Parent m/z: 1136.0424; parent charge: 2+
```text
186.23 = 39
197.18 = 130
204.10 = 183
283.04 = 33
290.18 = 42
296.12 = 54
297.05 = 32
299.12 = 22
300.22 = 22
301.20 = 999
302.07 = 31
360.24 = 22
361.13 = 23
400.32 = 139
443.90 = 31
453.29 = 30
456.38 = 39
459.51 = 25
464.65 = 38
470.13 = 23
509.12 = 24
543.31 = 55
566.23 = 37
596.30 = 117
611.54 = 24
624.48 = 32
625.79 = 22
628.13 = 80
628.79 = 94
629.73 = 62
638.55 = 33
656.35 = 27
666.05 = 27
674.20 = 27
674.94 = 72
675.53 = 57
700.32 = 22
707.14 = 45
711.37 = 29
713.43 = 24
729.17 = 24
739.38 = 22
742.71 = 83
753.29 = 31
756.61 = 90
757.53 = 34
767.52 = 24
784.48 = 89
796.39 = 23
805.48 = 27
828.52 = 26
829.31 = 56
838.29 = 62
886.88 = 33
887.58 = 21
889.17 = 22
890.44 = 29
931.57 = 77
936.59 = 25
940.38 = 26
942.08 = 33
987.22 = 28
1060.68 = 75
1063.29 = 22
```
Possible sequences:
* VREAGDGVFEC[Carbamidomethyl]EYYPVVPGK [99%]
Modified residues: carbamidomethylation on C11
Molecular formula: C102H151N25O32S
Calculated mass: 2270.0678 Da
Error: +1.1 ppm
Explained intensity: 49%
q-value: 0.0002
Protein: Filamin-C (Flnc, Q8VHX6)
Residues: 526-545
Neutral mass: 2270.070 Da
Peak annotations: y(2)-H2O at 186.23, y(2) at 204.10, y(3) at 301.20, y(4) at 400.32, b(4) at 456.38, y(6) at 596.30, a(8) at 756.61, b(8)-NH3 at 767.52, b(8) at 784.48, b(9) at 931.57, b(10) at 1060.68

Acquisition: The sample material stems from Mus musculus. Recorded for this sample: material: oncogene-expressing (E1A, HRas G12V) mouse embryonic fibroblasts; genotype: Rnf144b knockdown (shRNA); medium: DMEM with 10% FBS. The protease used was trypsin. Instrument: Orbitrap Eclipse; fragmentation: HCD. Fragment tolerance: 0.5 m/z.